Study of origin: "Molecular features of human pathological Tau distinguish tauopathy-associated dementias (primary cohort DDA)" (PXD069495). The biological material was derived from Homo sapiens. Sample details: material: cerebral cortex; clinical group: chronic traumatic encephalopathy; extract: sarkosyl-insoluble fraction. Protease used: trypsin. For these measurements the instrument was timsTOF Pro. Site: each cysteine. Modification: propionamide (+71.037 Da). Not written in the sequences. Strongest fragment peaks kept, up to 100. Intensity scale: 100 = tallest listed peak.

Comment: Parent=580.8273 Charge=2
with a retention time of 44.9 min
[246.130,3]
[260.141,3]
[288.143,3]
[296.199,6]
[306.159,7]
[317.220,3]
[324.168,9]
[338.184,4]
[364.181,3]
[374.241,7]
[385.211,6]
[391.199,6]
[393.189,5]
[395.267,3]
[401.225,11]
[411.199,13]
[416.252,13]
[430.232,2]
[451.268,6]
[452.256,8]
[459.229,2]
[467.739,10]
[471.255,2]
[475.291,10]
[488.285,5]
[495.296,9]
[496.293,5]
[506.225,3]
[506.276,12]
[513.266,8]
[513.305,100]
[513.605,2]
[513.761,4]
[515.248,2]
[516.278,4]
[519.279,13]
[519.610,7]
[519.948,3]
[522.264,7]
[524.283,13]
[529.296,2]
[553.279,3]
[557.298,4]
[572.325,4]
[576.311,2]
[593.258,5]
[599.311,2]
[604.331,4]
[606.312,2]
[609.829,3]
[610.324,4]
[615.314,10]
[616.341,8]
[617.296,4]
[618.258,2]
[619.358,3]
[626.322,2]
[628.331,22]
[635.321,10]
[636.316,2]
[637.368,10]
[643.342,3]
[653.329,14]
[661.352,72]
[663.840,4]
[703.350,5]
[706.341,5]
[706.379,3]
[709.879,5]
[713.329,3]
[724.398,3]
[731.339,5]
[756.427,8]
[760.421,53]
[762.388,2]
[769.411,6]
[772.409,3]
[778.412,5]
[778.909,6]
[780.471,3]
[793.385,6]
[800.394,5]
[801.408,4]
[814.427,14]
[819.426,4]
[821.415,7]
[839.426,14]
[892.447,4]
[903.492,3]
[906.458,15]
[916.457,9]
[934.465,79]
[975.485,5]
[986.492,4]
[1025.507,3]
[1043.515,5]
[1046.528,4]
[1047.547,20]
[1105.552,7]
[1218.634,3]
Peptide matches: {"ILCVGETGIGK": "50%", "ILCVGETGLGK": "50%"}
Leucine and isoleucine cannot be told apart here.
Observed mass: 1159.640 Da
Fragment matches, taking the likeliest candidate: 934.465 -> y9 | 661.352 -> y7 | 760.421 -> y8 | 1047.547 -> y10 | 524.283 -> y10++ | 401.225 -> b3 | 475.291 -> y5 | 467.739 -> y9++ | 916.457 -> y9-H2O | 374.241 -> y4 | 604.331 -> y6 | 643.342 -> y7-H2O | 317.220 -> y3 | 459.229 -> y9-NH3++